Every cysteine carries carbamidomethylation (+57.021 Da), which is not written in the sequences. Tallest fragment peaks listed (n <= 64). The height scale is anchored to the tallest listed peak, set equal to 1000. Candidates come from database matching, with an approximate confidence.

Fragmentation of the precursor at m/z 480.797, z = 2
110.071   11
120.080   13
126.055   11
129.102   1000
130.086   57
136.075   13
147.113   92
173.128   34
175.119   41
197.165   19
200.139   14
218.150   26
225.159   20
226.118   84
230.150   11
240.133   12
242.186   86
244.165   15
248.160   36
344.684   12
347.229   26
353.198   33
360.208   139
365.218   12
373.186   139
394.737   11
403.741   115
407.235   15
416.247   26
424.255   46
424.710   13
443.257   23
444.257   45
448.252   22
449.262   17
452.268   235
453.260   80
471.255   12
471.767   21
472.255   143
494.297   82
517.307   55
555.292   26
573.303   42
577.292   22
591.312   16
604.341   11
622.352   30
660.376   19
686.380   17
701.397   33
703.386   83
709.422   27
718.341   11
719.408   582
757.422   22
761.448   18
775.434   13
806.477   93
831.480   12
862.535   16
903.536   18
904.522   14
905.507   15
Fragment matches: 147.113 y1 +K, 248.160 y2 +T, 347.229 y3 +V, 494.297 y4 +F, 622.352 y5 +Q, 719.408 y6 +P, 360.208 y6(2+), 424.255 y7(2+) +K, 242.186 b2 +LK, 129.102 y1-H2O, 130.086 y1-NH3, 230.150 y2-H2O, 604.341 y5-H2O, 701.397 y6-H2O, 225.159 b2-NH3, 373.186 internal PQF, 472.255 internal PQFV, 573.303 internal PQFVT, 120.080 Imm-F
Match: LKPQFVTK, 0.99
Modifications: none | Explained intensity: 64% | Neutral mass: 959.579 Da | Stretches of unproven order: none

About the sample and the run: Experimental condition: run type: standard. The technique used to fragment the peptides was HCD. Material: synthetic peptides.